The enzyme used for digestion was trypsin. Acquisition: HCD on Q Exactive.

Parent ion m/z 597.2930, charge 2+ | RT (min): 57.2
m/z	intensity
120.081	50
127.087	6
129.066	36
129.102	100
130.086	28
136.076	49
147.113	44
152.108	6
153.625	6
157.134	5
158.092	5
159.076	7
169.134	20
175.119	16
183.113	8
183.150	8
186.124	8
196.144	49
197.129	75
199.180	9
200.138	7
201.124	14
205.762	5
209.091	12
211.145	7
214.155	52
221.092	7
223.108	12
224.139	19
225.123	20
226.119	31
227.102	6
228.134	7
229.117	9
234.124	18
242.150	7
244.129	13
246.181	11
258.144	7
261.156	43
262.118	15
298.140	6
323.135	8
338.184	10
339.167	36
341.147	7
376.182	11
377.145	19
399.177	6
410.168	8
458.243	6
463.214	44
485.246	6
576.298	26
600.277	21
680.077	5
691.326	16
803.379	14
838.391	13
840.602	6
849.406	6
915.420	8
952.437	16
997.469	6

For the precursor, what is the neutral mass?
Neutral mass: 1192.571 Da; formula: (m/z − 1.00728) × 2.

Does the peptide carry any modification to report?
No, there is none to report.

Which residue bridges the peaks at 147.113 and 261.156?
Here the gap is 114.043, a match for asparagine (N) with its residue mass of 114.043.

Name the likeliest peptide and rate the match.
QINFDISDNK
Conf.: 99%

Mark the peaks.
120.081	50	immonium F
127.087	6	unassigned
129.066	36	unassigned
129.102	100	y1-H2O
130.086	28	y1-NH3
136.076	49	unassigned
147.113	44	y1
152.108	6	unassigned
153.625	6	unassigned
157.134	5	unassigned
158.092	5	unassigned
159.076	7	unassigned
169.134	20	unassigned
175.119	16	unassigned
183.113	8	internal-IS-H2O
183.150	8	unassigned
186.124	8	unassigned
196.144	49	unassigned
197.129	75	unassigned
199.180	9	unassigned
200.138	7	internal-IN-CO
201.124	14	internal-IS
205.762	5	unassigned
209.091	12	unassigned
211.145	7	unassigned
214.155	52	a2
221.092	7	unassigned
223.108	12	unassigned
224.139	19	b2-H2O
225.123	20	b2-NH3
226.119	31	unassigned
227.102	6	unassigned
228.134	7	internal-IN
229.117	9	internal-DI
234.124	18	internal-NF-CO
242.150	7	b2
244.129	13	y2-NH3
246.181	11	unassigned
258.144	7	unassigned
261.156	43	y2
262.118	15	internal-NF
298.140	6	unassigned
323.135	8	unassigned
338.184	10	b3-H2O
339.167	36	b3-NH3
341.147	7	unassigned
376.182	11	y3
377.145	19	internal-NFD
399.177	6	unassigned
410.168	8	unassigned
458.243	6	unassigned
463.214	44	y4
485.246	6	b4-H2O
576.298	26	y5
600.277	21	b5-H2O
680.077	5	unassigned
691.326	16	y6
803.379	14	unassigned
838.391	13	y7
840.602	6	unassigned
849.406	6	unassigned
915.420	8	b8-H2O
952.437	16	y8
997.469	6	unassigned